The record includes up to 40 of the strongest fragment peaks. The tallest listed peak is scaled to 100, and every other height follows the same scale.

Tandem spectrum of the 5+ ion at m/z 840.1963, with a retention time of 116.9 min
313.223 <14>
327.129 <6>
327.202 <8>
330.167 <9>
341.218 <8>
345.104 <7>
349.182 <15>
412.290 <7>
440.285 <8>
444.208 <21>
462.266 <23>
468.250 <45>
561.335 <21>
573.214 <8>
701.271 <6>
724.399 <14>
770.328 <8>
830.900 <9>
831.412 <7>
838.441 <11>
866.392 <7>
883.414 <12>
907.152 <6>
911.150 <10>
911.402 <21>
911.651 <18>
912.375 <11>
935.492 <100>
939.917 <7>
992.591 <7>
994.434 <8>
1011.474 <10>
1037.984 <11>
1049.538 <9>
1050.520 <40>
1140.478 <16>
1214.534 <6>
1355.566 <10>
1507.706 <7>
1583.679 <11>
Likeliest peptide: [+43.0058]-EDRHGGYKPSDEHKTDLNPDNLQGGDDLDPNYVLSSR 0.90
Molecular formula: C175H266N54O67
Monoisotopic mass: 4195.9067 Da
Intensity explained: 57%
Observed mass: 4195.945 Da
Order not fixed by the main ion series: E1-N18, P19-Q23, G24-L28, S35-R37
Peak annotations: y8 at 935.492, y8^2 at 468.250, y9 at 1050.520, y4 at 462.266, y5 at 561.335, internal TDLN at 444.208, y3 at 349.182, y6 at 724.399, y7 at 838.441, y19^2 at 1037.984, internal TDL at 330.167, y14 at 1507.706, internal GGDD at 345.104, internal NPD at 327.129

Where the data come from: The sample comes from Homo sapiens. Sample conditions: material: colon mucosal biopsy (sigmoid colon); clinical group: healthy; treatment: snap frozen; time: 0 min before stabilization; method: label-free nanoLC-MS/MS, Q Exactive Plus, positive HCD. MS2 fragmentation method: HCD.